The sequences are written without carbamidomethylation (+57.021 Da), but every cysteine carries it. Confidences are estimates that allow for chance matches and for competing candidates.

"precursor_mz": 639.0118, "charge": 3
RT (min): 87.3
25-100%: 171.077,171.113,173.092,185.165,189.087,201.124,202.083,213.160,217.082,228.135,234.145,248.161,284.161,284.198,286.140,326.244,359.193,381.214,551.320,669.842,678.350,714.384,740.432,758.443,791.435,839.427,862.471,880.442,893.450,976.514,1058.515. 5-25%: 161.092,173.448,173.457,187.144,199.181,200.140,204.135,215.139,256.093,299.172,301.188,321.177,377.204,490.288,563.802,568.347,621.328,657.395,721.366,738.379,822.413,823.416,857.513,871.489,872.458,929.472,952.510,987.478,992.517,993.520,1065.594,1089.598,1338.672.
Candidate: TAAGK[+14.0157]TLTVADSAYGIFSK
Probability correct: 0.85
Close rivals: -
Theoretical neutral mass: 1914.0098 Da
Precursor mass error: +1.9 ppm
Bonds covered: 10 of 18
Protein: Outer membrane autotransporter barrel domain protein (HMPREF0397_1639, D5REK4)
Residues: 2604-2622
Taxon: Fusobacterium nucleatum
Order taken from the database: T1-A2, A3-L7, S12-A13, G15-I16, S18-K19
Interpreted peaks: b2 173.092, y2 234.145, y3 381.214, y5 551.320, b7 657.395, y6 714.384, b8-H2O 740.432, b8 758.443, b9 857.513, y8 872.458, y9 987.478, y10 1058.515

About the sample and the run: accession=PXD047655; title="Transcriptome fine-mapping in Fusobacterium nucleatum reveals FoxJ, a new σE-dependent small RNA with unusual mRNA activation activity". The material is from Fusobacterium nucleatum subsp. nucleatum ATCC 23726. Sample details: strain: ATCC 23726; material: cells; genome: NZ_CP028109.1. Digestion of the proteins employed trypsin. Run on Orbitrap Fusion, fragmented with HCD.